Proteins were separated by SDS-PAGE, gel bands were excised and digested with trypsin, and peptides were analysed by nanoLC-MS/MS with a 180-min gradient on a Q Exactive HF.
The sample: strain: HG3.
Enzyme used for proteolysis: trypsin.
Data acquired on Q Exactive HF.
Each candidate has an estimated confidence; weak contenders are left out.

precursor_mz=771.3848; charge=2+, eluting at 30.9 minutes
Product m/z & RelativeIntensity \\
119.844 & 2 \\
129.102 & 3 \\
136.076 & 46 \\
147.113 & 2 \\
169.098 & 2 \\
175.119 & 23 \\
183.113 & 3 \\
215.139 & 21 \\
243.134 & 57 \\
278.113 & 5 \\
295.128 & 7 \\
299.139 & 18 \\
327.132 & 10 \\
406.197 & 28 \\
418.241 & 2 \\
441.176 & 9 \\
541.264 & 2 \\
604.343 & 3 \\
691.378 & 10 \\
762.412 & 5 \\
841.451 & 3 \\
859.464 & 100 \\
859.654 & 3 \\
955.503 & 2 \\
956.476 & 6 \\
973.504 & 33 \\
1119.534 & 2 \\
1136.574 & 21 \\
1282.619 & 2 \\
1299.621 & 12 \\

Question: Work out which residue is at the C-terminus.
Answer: Residue: arginine (R).

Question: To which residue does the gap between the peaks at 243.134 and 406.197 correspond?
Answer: Here the gap is 163.063, a match for tyrosine (Y) with its residue mass of 163.063.

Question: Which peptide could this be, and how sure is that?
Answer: LEYYNPASSVKDR
Conf.: 0.99

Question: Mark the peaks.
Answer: y8 (859.46); b2 (243.13); Y immonium (136.08); y9 (973.50); b3 (406.20); y1 (175.12); a2 (215.14); y10 (1136.57); internal YY-CO (299.14); internal YY (327.13); y6 (691.38); internal YYN (441.18); y9-NH3 (956.48); internal YN (278.11); y7 (762.41); y5 (604.34); y8-H2O (841.45); y11-NH3 (1282.62); y3 (418.24); internal PA (169.10); y9-H2O (955.50)

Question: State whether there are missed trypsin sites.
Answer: 1 altogether: after K11.

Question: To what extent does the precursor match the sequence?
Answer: Error in ppm: +1.9 (calculated m/z 771.3834).

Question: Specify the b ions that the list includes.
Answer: b2 and b3.

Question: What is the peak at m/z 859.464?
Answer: m/z 859.464 is y8: the last 8 residues (PASSVKDR), charge 1+.